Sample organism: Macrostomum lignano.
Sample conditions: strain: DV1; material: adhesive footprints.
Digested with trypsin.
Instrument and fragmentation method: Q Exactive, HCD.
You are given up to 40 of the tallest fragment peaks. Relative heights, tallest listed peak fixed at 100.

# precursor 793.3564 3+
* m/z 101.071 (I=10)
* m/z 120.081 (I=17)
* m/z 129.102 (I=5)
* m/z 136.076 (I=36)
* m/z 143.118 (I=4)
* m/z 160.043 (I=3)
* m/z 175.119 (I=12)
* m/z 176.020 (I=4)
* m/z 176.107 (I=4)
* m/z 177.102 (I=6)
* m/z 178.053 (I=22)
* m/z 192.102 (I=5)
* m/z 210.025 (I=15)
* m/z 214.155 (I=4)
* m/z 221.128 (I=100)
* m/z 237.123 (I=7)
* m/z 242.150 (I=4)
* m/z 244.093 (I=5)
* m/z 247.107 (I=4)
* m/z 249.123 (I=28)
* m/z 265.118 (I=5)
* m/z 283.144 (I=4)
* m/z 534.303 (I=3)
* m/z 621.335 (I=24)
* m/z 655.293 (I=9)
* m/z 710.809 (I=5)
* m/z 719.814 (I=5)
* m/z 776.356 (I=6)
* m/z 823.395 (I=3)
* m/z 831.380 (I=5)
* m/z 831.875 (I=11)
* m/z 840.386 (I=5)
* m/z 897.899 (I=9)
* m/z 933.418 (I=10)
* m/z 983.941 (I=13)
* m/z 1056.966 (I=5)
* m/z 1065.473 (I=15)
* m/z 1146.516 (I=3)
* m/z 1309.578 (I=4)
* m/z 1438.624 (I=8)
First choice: TFYTADQIEYH(cam)ESDSPVYR 65%; alternatively TFYTADQIEYHE(cam)SDSPVYR 5%
Annotation (first sequence): 221.13 is a2; 136.08 is immonium Y; 249.12 is b2; 621.34 is y5; 120.08 is immonium F; 1065.47 is y17 2+; 983.94 is y16 2+; 175.12 is y1; 831.88 is y13-NH3 2+; 101.07 is immonium Q; 933.42 is y15 2+; 897.90 is y14 2+; 655.29 is y10 2+; 1438.62 is y11; 237.12 is int. YT-CO; 776.36 is y12 2+; 244.09 is int. DQ; 840.39 is y13 2+; 265.12 is int. YT; 710.81 is y11-H2O 2+; 1056.97 is y17-NH3 2+; 831.38 is y13-H2O 2+; 719.81 is y11 2+; 1309.58 is y10; 247.11 is int. YT-H2O; 214.16 is int. QI-CO; 242.15 is int. QI; 1146.52 is y9; 534.30 is y4; 823.40 is y7